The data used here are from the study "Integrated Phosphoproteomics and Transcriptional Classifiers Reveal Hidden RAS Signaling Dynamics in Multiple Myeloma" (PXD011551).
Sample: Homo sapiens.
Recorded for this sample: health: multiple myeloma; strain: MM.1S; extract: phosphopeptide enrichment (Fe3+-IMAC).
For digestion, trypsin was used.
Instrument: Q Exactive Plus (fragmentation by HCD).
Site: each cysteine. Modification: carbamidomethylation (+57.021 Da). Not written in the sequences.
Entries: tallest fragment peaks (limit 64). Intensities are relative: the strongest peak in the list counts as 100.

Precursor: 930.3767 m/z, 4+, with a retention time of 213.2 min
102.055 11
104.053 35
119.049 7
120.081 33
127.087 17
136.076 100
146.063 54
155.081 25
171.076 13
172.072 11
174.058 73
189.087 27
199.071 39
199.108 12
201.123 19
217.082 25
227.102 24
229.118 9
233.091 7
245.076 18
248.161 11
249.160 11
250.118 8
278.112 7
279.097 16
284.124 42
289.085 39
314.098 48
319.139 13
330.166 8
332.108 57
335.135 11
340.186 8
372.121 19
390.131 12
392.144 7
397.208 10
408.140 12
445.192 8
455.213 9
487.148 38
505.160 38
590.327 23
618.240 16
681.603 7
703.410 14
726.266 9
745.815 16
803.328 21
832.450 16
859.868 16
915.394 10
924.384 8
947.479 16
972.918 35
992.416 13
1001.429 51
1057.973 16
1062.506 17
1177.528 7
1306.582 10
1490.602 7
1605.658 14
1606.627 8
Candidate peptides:
1. (ac)-MDTDLYDEFGNYIGPELDS(ph)DEDDDELGRETK 99%
PTMs: acetylation on the N-terminus and phosphorylation on S19; Formula: C153H225N36O68PS; Error: +1.7 ppm; Backbone bonds with an ion: 14 of 30; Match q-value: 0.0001; From protein: 116 kDa U5 small nuclear ribonucleoprotein component (EFTUD2, Q15029); Taxon: Homo sapiens
Ion assignments:
imm(E) 102.055
imm(M) 104.053
imm(F) 120.081
int. GP-CO 127.087
imm(Y) 136.076
a1 146.063
int. GP 155.081
int. GN 172.072
b1 174.058
int. DT-CO 189.087
int. DT-H2O 199.071
int. PE-CO 199.108
int. DL-CO 201.123
int. DT 217.082
int. PE 227.102
int. DL 229.118
int. DE 245.076
y2 248.161
int. NY-CO 250.118
int. NY 278.112
int. YD 279.097
int. GPE 284.124
b2 289.085
int. DTD-H2O 314.098
int. FGN 319.139
int. TDL 330.166
int. DTD 332.108
int. GNY 335.135
int. PEL 340.186
b3-H2O 372.121
b3 390.131
int. DEF 392.144
int. IGPE 397.208
int. YDE 408.140
int. DTDL 445.192
int. PELD 455.213
b4-H2O 487.148
b4 505.160
y5 590.327
b5 618.240
y17+++ 681.603
y6 703.410
y13-H3PO4++ 745.815
y14-H3PO4++ 803.328
y7 832.450
y15-H3PO4++ 859.868
y16-H3PO4++ 924.384
y8 947.479
y17-H3PO4++ 972.918
y18-H3PO4++ 1001.429
y19-H3PO4++ 1057.973
y9 1062.506
y10 1177.528
y11 1306.582
y14-H3PO4 1605.658